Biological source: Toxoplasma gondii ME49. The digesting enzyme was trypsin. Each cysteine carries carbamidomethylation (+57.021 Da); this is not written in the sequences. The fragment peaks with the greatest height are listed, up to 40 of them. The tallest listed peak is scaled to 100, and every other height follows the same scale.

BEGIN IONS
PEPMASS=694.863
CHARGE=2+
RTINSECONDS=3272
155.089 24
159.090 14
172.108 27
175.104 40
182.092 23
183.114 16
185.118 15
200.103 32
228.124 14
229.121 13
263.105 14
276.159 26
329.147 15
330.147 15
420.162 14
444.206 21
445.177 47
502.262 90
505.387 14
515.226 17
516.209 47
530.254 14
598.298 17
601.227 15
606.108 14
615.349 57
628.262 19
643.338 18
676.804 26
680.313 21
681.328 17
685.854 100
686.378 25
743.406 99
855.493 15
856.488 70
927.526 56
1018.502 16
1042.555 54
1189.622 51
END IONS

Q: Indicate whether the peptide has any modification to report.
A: Nope.

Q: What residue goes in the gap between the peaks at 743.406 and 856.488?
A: A difference of 113.082 is observed; it matches leucine or isoleucine (L/I), residue mass 113.084.

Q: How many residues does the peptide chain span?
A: 12 amino acid residues.

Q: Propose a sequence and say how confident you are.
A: QAFDALQLPETR (99%)

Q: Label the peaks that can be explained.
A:
| m/z | ion |
|---|---|
| 172.11 | a2 |
| 182.09 | b2-H2O |
| 200.10 | b2 |
| 263.11 | internal FD |
| 330.15 | b3-NH3 |
| 445.18 | b4-NH3 |
| 502.26 | y4 |
| 515.23 | b5-H2O |
| 516.21 | b5-NH3 |
| 615.35 | y5 |
| 685.85 | precursor-H2O++ |
| 743.41 | y6 |
| 856.49 | y7 |
| 927.53 | y8 |
| 1042.56 | y9 |
| 1189.62 | y10 |

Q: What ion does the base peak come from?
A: That's precursor-H2O++ at m/z 685.854, in other words the whole peptide after loss of water.

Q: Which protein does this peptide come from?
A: DnaJ domain-containing protein (TGME49_223420, S8F076), residues 200 to 211.